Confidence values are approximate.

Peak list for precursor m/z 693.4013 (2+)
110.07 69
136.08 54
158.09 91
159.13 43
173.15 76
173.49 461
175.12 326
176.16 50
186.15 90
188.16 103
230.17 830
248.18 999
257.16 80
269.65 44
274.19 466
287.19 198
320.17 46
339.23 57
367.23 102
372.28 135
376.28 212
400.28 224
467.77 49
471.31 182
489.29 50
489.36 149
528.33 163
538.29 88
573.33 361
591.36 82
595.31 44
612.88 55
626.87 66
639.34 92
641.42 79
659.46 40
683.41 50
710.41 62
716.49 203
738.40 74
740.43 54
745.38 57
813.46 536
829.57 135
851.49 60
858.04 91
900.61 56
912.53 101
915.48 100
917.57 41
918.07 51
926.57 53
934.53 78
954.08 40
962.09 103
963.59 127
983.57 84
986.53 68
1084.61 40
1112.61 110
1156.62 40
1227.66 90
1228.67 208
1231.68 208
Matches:
1) (tmt)-GLAGLGDVAEVR (almost certain)
PTMs: a TMT 6/10/11-plex tag on the N-terminus; Elemental formula: C57[13C]4H105N16[15N]O19; Share of listed intensity explained: 46%; Backbone bonds with an ion: 10 of 11; Observed mass: 1384.788 Da
Fragment ions:
| m/z | ion |
|---|---|
| 175.12 | y1 +R |
| 274.19 | y2 +V |
| 573.33 | y5 +VAE |
| 745.38 | y7 +GD |
| 915.48 | y9 +GL |
| 986.53 | y10 +A |
| 287.19 | b1 +(tmt)-G |
| 400.28 | b2 +L |
| 471.31 | b3 +A |
| 528.33 | b4 +G |
| 641.42 | b5 +L |
| 813.46 | b7 +GD |
| 912.53 | b8 +V |
| 983.57 | b9 +A |
| 1112.61 | b10 +E |
| 158.09 | y1-NH3 |
| 257.16 | y2-NH3 |
| 372.28 | a2 |
| 1084.61 | a10 |
| 230.17 | intact tag |

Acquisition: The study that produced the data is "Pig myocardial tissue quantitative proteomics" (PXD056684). Species: Sus scrofa domesticus. Recorded for this sample: strain: Large White; material: myocardial tissue. Proteolysis was carried out with trypsin. MS instrument: Orbitrap Fusion | fragmentation: HCD.